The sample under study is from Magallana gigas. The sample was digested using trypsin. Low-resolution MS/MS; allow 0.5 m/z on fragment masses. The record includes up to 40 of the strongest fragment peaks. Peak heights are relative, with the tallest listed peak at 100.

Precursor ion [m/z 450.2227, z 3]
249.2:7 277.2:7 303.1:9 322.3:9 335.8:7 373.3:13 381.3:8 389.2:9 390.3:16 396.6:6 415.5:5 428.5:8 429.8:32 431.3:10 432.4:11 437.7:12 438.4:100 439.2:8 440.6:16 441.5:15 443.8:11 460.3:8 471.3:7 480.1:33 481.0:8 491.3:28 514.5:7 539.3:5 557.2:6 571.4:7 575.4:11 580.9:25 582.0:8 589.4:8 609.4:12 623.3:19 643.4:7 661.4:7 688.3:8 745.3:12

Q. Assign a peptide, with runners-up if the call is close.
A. LGSDPSMGLTSQR, 99%

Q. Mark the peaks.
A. b10++ 480.1, b9++ 429.8, y4+ 491.3, y11-H2O++ 580.9, y3+ 390.3, y8++ 440.6, b8++ or b4+ 373.3, b8+ 745.3, y12-H2O++ 609.4, y8-H2O++ 431.3, y6-H2O++ 322.3, b7+ 688.3, y6+ 661.4, y6-H2O+ 643.4, b7-H2O++ 335.8, b10-H2O++ 471.3, b6+ 557.2, b6-H2O+ 539.3

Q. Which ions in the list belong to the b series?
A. b6, b7, b8, b9 and b10.